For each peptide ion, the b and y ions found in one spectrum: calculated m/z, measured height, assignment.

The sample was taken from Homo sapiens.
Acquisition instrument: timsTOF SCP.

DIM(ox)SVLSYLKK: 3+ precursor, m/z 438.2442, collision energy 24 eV
#1 319.697[60] [y5^2+]
#2 388.292[60] [y3]
#3 551.355[74] [y4]
#4 562.254[100] [b5]
#5 638.387[72] [y5]
#6 762.370[71] [b7]
#7 925.434[54] [b8]

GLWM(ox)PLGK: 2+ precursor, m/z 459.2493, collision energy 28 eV
#1 204.134[46] [y2]
#2 357.192[43] [b3]
#3 414.271[100] [y4]
#4 504.228[46] [b4]
#5 561.307[52] [y5]
#6 601.280[48] [b5]
#7 714.364[80] [b6]
#8 747.386[31] [y6]

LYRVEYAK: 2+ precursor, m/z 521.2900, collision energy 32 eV
#1 218.150[50] [y2]
#2 381.213[50] [y3]
#3 433.256[80] [b3]
#4 510.256[29] [y4]
#5 532.324[43] [b4]
#6 609.324[19] [y5]
#7 661.367[100] [b5]
#8 765.425[40] [y6]
#9 824.430[59] [b6]
#10 895.467[68] [b7]
#11 928.489[39] [y7]

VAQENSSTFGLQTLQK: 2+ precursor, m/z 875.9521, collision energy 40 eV
#1 299.171[86] [b3]
#2 388.255[65] [y3]
#3 428.214[66] [b4]
#4 489.303[89] [y4]
#5 542.257[44] [b5]
#6 617.362[57] [y5]
#7 629.289[100] [b6]
#8 716.321[49] [b7]
#9 730.446[47] [y6]
#10 787.467[69] [y7]
#11 934.536[28] [y8]
#12 964.437[46] [b9]
#13 1323.690[8] [y12]
#14 1452.733[51] [y13]

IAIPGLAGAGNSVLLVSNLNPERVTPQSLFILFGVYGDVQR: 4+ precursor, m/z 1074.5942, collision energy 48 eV
#1 517.273[43] [y4]
#2 574.294[100] [y5]
#3 693.429[66] [b8]
#4 737.358[59] [y6]
#5 836.426[18] [y7]
#6 893.448[7] [y8]
#7 1040.516[78] [y9]
#8 1121.631[7] [b13]
#9 1153.600[49] [y10]

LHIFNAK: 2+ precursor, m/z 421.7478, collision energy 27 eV
#1 218.150[32] [y2]
#2 251.150[94] [b2]
#3 332.193[63] [y3]
#4 364.234[84] [b3]
#5 479.261[90] [y4]
#6 511.303[48] [b4]
#7 592.345[100] [y5]
#8 625.346[97] [b5]
#9 696.383[59] [b6]
#10 729.404[69] [y6]